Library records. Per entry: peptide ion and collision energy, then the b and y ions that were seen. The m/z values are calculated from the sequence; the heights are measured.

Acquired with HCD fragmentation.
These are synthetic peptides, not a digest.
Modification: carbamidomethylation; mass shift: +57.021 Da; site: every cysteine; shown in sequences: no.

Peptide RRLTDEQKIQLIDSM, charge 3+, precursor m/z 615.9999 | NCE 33
<pre>
150.06, 49 [y1]
237.09, 45 [y2]
321.69, 38 [b5 2+]
352.12, 7 [y3]
386.21, 10 [b6 2+]
450.24, 17 [b7 2+]
514.29, 40 [b8 2+]
570.83, 31 [b9 2+]
634.86, 64 [b10 2+]
642.37, 18 [b5]
691.40, 100 [b11 2+]
747.94, 53 [b12 2+]
805.45, 62 [b13 2+]
848.97, 13 [b14 2+]
947.52, 15 [y8]
</pre>

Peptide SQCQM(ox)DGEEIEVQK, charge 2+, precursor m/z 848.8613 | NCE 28
<pre>
147.11, 41 [y1]
216.10, 23 [b2]
275.17, 65 [y2]
374.24, 79 [y3]
376.13, 17 [b3]
503.28, 100 [y4]
504.19, 14 [b4]
616.37, 35 [y5]
651.22, 9 [b5]
741.32, 46 [y12 2+]
745.41, 45 [y6]
874.45, 15 [y7]
931.47, 63 [y8]
952.31, 12 [b8]
1046.50, 73 [y9]
1193.54, 56 [y10]
1321.59, 13 [y11]
1323.48, 19 [b11]
1422.55, 16 [b12]
</pre>

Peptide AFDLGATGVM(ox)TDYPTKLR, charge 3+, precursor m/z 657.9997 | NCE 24
<pre>
175.12, 1 [y1]
219.11, 18 [b2]
334.14, 47 [b3]
389.23, 1 [y6 2+]
447.22, 7 [b4]
504.25, 4 [b5]
570.79, 2 [y9 2+]
575.28, 4 [b6]
620.32, 4 [y10 2+]
648.83, 21 [y11 2+]
676.33, 1 [b7]
699.36, 23 [y12 2+]
734.88, 21 [y13 2+]
763.39, 100 [y14 2+]
777.46, 4 [y6]
819.93, 27 [y15 2+]
877.44, 76 [y16 2+]
</pre>

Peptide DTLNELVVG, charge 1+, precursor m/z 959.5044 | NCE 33
<pre>
175.11, 4 [y2]
217.08, 19 [b2]
274.18, 1 [y3]
330.17, 15 [b3]
444.21, 30 [b4]
573.25, 100 [b5]
686.34, 32 [b6]
785.40, 13 [b7]
884.47, 1 [b8]
</pre>

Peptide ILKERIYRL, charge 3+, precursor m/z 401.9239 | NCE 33
<pre>
132.10, 2 [y1]
227.18, 1 [b2]
288.20, 1 [y2]
360.73, 6 [y5 2+]
425.25, 4 [y6 2+]
451.27, 2 [y3]
489.30, 100 [y7 2+]
545.84, 67 [y8 2+]
564.35, 2 [y4]
</pre>

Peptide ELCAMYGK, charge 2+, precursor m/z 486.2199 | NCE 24
<pre>
147.11, 6 [y1]
204.13, 38 [y2]
243.13, 12 [b2]
365.16, 51 [y6 2+]
367.20, 60 [y3]
403.16, 3 [b3]
421.70, 7 [y7 2+]
474.20, 1 [b4]
498.24, 54 [y4]
569.28, 91 [y5]
605.24, 1 [b5]
729.31, 100 [y6]
842.39, 4 [y7]
</pre>

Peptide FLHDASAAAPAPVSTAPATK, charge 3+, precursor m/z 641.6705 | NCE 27
<pre>
147.11, 9 [y1]
416.25, 15 [y4]
436.25, 100 [y9 2+]
442.72, 11 [b9 2+]
487.29, 7 [y5]
491.24, 32 [b10 2+]
520.29, 34 [y11 2+]
526.76, 7 [b11 2+]
555.81, 5 [y12 2+]
584.28, 4 [b5]
588.34, 5 [y6]
671.31, 6 [b6]
675.37, 36 [y7]
742.35, 11 [b7]
774.44, 11 [y8]
813.39, 39 [b8]
871.49, 77 [y9]
884.43, 73 [b9]
942.53, 11 [y10]
1039.58, 27 [y11]
1052.52, 23 [b11]
</pre>

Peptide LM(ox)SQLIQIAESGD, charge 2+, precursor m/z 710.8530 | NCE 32
<pre>
134.04, 42 [y1]
191.07, 57 [y2]
261.13, 26 [b2]
278.10, 100 [y3]
348.16, 7 [b3]
407.14, 19 [y4]
476.22, 44 [b4]
478.18, 31 [y5]
589.30, 74 [b5]
591.26, 18 [y6]
702.39, 42 [b6]
830.44, 69 [b7]
943.53, 13 [b8]
1014.57, 10 [b9]
</pre>

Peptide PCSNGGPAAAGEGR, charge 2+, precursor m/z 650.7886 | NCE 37
<pre>
175.12, 10 [y1]
232.14, 29 [y2]
258.09, 58 [b2]
345.12, 11 [b3]
361.18, 2 [y3]
364.69, 8 [y8 2+]
418.20, 20 [y4]
459.17, 5 [b4]
489.24, 29 [y5]
560.28, 25 [y6]
602.26, 2 [y13 2+]
631.32, 9 [y7]
728.37, 54 [y8]
785.39, 37 [y9]
842.41, 60 [y10]
956.45, 37 [y11]
1043.49, 100 [y12]
1203.52, 40 [y13]
</pre>

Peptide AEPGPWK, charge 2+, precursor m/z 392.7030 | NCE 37
<pre>
147.11, 19 [y1]
201.09, 38 [b2]
292.66, 25 [y5 2+]
333.19, 37 [y2]
430.24, 62 [y3]
487.27, 100 [y4]
584.32, 53 [y5]
</pre>

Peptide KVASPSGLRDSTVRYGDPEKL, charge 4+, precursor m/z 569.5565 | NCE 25
<pre>
132.10, 8 [y1]
228.17, 5 [b2]
260.20, 13 [y2]
299.21, 1 [b3]
386.24, 1 [b4]
486.29, 47 [y4]
506.28, 2 [b10 2+]
597.31, 100 [b17 3+]
598.31, 8 [y16 3+]
629.66, 4 [b18 3+]
630.66, 4 [y17 3+]
632.83, 3 [y11 2+]
659.67, 9 [y18 3+]
672.68, 65 [b19 3+]
683.35, 60 [y19 3+]
715.37, 15 [b20 3+]
716.37, 49 [y20 3+]
1008.51, 2 [b19 2+]
</pre>